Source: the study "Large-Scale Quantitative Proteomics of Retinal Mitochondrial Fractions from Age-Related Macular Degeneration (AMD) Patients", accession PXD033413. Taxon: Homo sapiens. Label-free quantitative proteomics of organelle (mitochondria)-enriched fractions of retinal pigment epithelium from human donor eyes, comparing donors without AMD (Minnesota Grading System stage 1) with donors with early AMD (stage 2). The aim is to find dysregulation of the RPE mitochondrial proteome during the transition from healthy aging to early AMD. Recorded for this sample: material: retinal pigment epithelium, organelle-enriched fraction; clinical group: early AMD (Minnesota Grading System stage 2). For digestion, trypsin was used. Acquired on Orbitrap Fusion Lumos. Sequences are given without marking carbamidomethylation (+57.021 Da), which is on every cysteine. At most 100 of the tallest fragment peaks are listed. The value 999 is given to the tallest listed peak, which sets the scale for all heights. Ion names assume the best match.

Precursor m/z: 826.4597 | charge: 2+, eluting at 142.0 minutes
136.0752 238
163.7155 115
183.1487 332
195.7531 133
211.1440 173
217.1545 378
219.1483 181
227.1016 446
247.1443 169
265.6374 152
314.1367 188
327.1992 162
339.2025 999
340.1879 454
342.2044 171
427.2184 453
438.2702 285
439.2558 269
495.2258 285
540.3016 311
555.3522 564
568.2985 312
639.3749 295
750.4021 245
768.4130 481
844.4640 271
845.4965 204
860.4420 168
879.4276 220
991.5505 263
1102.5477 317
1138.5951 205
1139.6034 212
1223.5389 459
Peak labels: y2 +VV = 217.1545, y5 +PLQ = 555.3522, b4 = 427.2184, b5 +I = 540.3016, b6 +V = 639.3749, b7 +E = 768.4130, b7-H2O = 750.4021, int. SPE = 314.1367, int. PLQ = 339.2025, int. PEI = 340.1879, int. EIV = 342.2044, int. PLQV = 438.2702, int. PEIV = 439.2558, int. PEIVE = 568.2985
Candidate: LSPEIVELSEPLQVV
Confidence in the match: 0.90
PTMs: none; Chemical formula: C75H126N16O25; Calculated monoisotopic mass: 1650.9080 Da; Mass error: -1.9 ppm; Share of listed intensity explained: 53%; Bond coverage: 6 of 14; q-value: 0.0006; Taxon: Homo sapiens; Neutral mass: 1650.905 Da; Cleavage: one end was not made by the enzyme